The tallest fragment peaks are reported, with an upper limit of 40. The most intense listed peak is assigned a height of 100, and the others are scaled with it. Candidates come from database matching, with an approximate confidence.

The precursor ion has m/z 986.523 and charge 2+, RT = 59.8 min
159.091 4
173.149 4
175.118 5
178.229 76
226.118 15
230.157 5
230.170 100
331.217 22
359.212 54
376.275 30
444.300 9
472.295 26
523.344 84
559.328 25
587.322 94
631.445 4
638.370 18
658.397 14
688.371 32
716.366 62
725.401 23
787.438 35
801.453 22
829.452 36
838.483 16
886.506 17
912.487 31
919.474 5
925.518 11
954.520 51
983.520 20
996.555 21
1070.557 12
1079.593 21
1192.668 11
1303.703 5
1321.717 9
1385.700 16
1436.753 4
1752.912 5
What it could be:
1) [TMT6plex]-ELDELM[Oxidation]ASLSDFK[TMT6plex] - 0.99
Mods: a TMT 6/10/11-plex tag on the N-terminus, oxidation on M6 and a TMT 6/10/11-plex tag on K13; Theoretical neutral mass: 1971.0276 Da; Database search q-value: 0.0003; Source protein: Paxillin (Pxn, Q66H76); Residues: 294-306; Taxon: Rattus norvegicus; Measured neutral mass: 1971.031 Da
Peak labels: 376.275 is y(1) | 523.344 is y(2) | 638.370 is y(3) | 725.401 is y(4) | 838.483 is y(5) | 925.518 is y(6) | 996.555 is y(7) | 359.212 is b(1) | 472.295 is b(2) | 587.322 is b(3) | 716.366 is b(4) | 829.452 is b(5) | 1079.593 is y(8)-CH4SO | 1192.668 is y(9)-CH4SO | 1321.717 is y(10)-CH4SO | 1436.753 is y(11)-CH4SO | 912.487 is b(6)-CH4SO | 983.520 is b(7)-CH4SO | 1070.557 is b(8)-CH4SO | 1385.700 is b(11)-CH4SO | 331.217 is a(1) | 444.300 is a(2) | 559.328 is a(3) | 688.371 is a(4) | 801.453 is a(5) | 954.520 is parent-CH4SO^2+ | 230.170 is tag ion

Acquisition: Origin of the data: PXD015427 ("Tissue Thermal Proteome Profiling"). The sample originates from Rattus norvegicus. The sample was digested using trypsin. Instrument: Q Exactive (fragmentation by HCD).